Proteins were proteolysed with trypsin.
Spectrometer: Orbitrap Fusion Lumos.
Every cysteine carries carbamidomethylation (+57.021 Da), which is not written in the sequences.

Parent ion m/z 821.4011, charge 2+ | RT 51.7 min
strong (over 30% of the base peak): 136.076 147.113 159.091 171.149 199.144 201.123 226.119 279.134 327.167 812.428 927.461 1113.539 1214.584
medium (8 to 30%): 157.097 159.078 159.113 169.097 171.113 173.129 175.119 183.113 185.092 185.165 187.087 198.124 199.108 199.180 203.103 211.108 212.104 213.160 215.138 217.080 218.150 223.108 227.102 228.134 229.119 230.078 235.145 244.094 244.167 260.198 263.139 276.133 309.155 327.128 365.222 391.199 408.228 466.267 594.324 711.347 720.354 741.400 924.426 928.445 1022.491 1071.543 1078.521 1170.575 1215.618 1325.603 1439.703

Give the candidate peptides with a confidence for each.
TTPQTWN(deam)AFQTFAK [near certain, 99%]

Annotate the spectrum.
| m/z | ion |
|---|---|
| 147.113 | y1 |
| 218.150 | y2 |
| 365.222 | y3 |
| 466.267 | y4 |
| 594.324 | y5 |
| 741.400 | y6 |
| 812.428 | y7 |
| 927.461 | y8 |
| 1113.539 | y9 |
| 1214.584 | y10 |
| 1439.703 | y12 |
| 720.354 | y12^2 |
| 203.103 | b2 |
| 201.123 | y2-NH3 |
| 1325.603 | y11-NH3 |
| 711.347 | y12-H2O^2 |
| 185.092 | b2-H2O |
| 171.113 | TP-CO internal |
| 198.124 | PQ-CO internal |
| 199.108 | TP internal |
| 226.119 | PQ internal |
| 276.133 | FQ internal |
| 309.155 | TPQ-H2O internal |
| 327.167 | TPQ internal |
| 159.091 | immonium W |